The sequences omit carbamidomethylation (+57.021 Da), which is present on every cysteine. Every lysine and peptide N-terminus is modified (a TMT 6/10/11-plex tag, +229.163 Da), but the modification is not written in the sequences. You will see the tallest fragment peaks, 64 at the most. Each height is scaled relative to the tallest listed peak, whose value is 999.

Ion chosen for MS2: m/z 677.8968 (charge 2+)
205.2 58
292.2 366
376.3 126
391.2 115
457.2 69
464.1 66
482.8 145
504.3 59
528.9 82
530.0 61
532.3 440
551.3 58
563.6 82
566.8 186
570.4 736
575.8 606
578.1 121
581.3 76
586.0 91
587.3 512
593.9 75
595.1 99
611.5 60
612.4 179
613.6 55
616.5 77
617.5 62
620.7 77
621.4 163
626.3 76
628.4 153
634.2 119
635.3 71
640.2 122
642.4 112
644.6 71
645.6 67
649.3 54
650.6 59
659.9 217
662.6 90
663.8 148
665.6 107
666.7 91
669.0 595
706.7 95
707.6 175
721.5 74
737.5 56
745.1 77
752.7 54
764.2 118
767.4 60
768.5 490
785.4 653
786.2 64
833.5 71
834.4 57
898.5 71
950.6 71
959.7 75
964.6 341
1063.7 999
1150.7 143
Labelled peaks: b8 = 1063.7, b3 = 570.4, y7 = 785.4, prec-H2O++ = 669.0, y5 = 587.3, b5 = 768.5, y2 = 292.2, b7 = 964.6, b9 = 1150.7, y3 = 391.2, y8 = 898.5, b2 = 457.2, y7 isotope = 786.2, y7-H2O = 767.4, y1 = 205.2, b4-H2O = 649.3
Peptide candidates:
1. NLLPTPVVSW (99%)
Modified residues: only the fixed ones
Monoisotopic mass: 1353.7859 Da
Precursor error: -5.1 ppm
Matched intensity: 49%
Cleavages seen: 6 of 9
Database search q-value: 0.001
Protein match: Flavin-containing monooxygenase 1 (Fmo1, P36365)
Residues: 245-254
Organism: Rattus norvegicus
Specificity: one end was not made by the enzyme

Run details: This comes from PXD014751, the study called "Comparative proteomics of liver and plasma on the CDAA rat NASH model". The material is from Rattus norvegicus. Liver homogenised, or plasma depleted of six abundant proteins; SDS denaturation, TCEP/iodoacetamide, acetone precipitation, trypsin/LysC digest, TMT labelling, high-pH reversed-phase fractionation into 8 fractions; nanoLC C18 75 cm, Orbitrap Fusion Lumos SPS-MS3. Recorded for this sample: strain: Han Wistar (RjHan:WI); time: 12 weeks on diet; diet: CDAA and CSAA animals mixed in one TMT plex. Peptides were generated by digestion with trypsin. MS/MS on Orbitrap Fusion Lumos, fragmentation by CID. Fragment tolerance: 0.5 m/z.